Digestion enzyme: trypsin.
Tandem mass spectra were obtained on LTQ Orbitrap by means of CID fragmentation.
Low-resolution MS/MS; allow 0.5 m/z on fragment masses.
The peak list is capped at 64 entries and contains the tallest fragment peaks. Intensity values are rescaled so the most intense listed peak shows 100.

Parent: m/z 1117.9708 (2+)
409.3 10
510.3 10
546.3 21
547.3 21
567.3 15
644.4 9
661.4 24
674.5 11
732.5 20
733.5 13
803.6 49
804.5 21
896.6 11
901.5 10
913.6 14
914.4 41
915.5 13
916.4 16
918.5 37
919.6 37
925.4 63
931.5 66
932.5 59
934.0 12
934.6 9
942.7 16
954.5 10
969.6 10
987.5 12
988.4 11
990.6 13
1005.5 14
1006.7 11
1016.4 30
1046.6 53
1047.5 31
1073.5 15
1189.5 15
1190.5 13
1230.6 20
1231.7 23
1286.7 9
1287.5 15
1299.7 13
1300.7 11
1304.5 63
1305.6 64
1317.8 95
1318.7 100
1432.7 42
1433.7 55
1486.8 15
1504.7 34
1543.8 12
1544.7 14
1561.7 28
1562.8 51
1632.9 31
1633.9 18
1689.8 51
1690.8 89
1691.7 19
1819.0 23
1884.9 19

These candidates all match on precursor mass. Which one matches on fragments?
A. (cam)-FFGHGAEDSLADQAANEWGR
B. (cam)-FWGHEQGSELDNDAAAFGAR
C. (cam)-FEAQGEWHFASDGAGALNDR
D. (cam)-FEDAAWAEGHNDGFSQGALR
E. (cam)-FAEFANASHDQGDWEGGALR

A

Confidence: high
Annotation: {"409.3": "b(3)", "546.3": "b(4)", "547.3": "y(4)", "661.4": "y(5)", "674.5": "b(6)", "732.5": "y(6)", "803.6": "y(7)", "804.5": "y(7) isotope", "913.6": "y(8)-H2O", "918.5": "b(8)", "931.5": "y(8)", "942.7": "y(18)++", "987.5": "b(9)-H2O", "1005.5": "b(9)", "1006.7": "b(9) isotope", "1046.6": "y(9)", "1047.5": "y(9) isotope", "1189.5": "b(11)", "1190.5": "b(11) isotope", "1230.6": "y(11)", "1286.7": "b(12)-H2O", "1299.7": "y(12)-H2O", "1304.5": "b(12)", "1305.6": "b(12) isotope", "1317.8": "y(12)", "1432.7": "y(13)", "1543.8": "y(14)-H2O", "1544.7": "y(14)-NH3", "1561.7": "y(14)", "1632.9": "y(15)", "1633.9": "y(15) isotope", "1689.8": "y(16)"}